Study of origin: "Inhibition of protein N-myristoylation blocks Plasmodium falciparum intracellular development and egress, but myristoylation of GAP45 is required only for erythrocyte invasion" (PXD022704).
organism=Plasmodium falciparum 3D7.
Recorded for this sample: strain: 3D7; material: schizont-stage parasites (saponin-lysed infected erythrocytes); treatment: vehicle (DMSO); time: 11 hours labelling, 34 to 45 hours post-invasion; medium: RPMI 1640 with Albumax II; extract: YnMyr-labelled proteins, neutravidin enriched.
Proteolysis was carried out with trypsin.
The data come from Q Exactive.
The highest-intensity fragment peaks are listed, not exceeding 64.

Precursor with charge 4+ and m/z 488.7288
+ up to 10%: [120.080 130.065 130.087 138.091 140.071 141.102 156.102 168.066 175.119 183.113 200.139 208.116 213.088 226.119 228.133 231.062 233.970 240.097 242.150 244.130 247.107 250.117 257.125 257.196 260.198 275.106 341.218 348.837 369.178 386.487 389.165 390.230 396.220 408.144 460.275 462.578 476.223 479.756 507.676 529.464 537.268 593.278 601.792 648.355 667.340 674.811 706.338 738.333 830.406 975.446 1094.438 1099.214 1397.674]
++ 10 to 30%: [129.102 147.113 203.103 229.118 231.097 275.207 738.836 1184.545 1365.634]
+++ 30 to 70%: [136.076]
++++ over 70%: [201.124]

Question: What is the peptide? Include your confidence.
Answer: DLTEQYEDKYNYDKK (confidence 99%)

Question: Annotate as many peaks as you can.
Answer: y1 = 147.11; y2 = 275.21; y3 = 390.23; y5 = 667.34; y6 = 830.41; y7(2+) = 479.76; y8(2+) = 537.27; y9(2+) = 601.79; y10 = 1365.63; b2 = 229.12; y1-H2O = 129.10; y1-NH3 = 130.09; y2-H2O = 257.20; y9-NH3(2+) = 593.28; y10-NH3(2+) = 674.81; y11-NH3(2+) = 738.84; a2 = 201.12; int. TE-CO = 203.10; int. TE-H2O = 213.09; int. TE = 231.10; int. DK = 244.13; int. YED = 408.14; imm Y = 136.08

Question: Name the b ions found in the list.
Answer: b2.